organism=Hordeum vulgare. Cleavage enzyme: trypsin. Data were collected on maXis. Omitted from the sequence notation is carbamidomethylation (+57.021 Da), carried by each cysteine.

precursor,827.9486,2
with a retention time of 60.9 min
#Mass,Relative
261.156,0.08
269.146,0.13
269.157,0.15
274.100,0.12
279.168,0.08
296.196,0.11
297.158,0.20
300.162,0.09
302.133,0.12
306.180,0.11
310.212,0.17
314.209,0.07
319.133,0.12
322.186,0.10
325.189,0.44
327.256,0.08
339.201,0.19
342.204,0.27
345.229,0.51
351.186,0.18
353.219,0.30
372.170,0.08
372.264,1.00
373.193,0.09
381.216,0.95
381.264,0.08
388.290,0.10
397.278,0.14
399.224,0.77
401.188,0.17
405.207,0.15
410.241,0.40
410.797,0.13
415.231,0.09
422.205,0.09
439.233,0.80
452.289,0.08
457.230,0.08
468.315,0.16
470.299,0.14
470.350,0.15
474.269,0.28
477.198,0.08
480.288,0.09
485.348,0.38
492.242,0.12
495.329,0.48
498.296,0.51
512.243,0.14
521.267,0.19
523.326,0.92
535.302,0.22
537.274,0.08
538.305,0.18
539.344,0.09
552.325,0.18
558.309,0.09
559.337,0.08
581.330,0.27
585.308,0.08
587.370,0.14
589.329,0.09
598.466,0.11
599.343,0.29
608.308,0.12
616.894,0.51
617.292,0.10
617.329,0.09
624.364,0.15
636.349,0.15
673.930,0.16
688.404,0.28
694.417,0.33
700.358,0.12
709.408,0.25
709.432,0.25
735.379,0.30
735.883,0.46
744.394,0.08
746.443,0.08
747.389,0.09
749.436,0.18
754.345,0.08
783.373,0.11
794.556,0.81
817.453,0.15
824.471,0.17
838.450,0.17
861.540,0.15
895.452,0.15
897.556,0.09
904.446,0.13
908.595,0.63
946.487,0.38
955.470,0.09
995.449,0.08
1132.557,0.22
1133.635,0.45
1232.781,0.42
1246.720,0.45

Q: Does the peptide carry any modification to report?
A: No modifications to list.

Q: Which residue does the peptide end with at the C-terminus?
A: Residue: arginine (R).

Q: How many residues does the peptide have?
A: The peptide is 15 residues long.

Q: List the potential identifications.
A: ALPAGLWEETLEGLR
Assignment confidence: confident

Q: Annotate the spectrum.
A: y3 = 345.229; b4 = 353.219; b5 = 410.241; y4 = 474.269; a6 = 495.329; b6 = 523.326; y6 = 688.404; b7 = 709.408; y13^2 = 735.883; y7 = 817.453; b8 = 838.450; y8 = 946.487; y9 = 1132.557

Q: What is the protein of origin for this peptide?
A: Pyruvate, phosphate dikinase (LOC123441591, F2DCE3), residues 123 to 137.

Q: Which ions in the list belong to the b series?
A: b4, b5, b6, b7 and b8.